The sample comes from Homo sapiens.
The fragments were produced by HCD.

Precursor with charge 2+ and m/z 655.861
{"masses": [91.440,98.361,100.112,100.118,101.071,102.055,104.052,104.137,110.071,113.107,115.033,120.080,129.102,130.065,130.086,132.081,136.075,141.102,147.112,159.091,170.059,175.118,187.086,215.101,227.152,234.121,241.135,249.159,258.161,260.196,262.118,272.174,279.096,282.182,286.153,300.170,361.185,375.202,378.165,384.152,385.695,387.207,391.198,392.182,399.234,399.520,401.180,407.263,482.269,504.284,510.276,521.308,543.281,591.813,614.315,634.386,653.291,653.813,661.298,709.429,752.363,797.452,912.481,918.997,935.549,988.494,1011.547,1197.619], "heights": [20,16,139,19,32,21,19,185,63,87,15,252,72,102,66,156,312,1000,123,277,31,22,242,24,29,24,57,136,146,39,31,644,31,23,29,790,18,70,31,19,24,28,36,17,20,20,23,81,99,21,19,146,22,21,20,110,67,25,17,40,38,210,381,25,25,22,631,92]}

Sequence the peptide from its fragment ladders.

Precursor m/z 655.861 at 2+ works out to 1309.707 Da neutral mass.

From a start of water plus a proton (19.018), the y ions read from the C-terminal end:
y1 147.112: +128.094 = K
y2 260.196: +113.084 = L/I
y3 407.263: +147.067 = F
y4 521.308: +114.045 = N
y5 634.386: +113.078 = L/I
y6 797.452: +163.066 = Y
y7 912.481: +115.029 = D
y8 1011.547: +99.066 = V
y9 1197.619: +186.072 = W
Last y ion to MH+: 113.10 = L/I

The b series goes from the N-terminus, and its starting value is a proton (1.007):
b2 300.170: +299.163 = perhaps L/I + W (order unknown)
b3 399.234: +99.064 = V

For the matched peptide, IWVDYINFLK, the calculated mass is 1309.707 Da. Note that the steps do not separate L from I.

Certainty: 0.99
Identified fragments:
ion	m/z
immonium F	120.080
y1-H2O	129.102
y1-NH3	130.086
immonium Y	136.075
y1	147.112
immonium W	159.091
internal-VD	215.101
internal-NF-CO	234.121
internal-WV-CO	258.161
y2	260.196
internal-NF	262.118
a2	272.174
internal-DY	279.096
internal-WV	286.153
b2	300.170
internal-INF	375.202
internal-VDY	378.165
internal-YIN	391.198
internal-DYI	392.182
b3	399.234
internal-WVD	401.180
y3	407.263
y4-NH3	504.284
y4	521.308
y5	634.386
y6	797.452
y7	912.481
y8	1011.547
y9	1197.619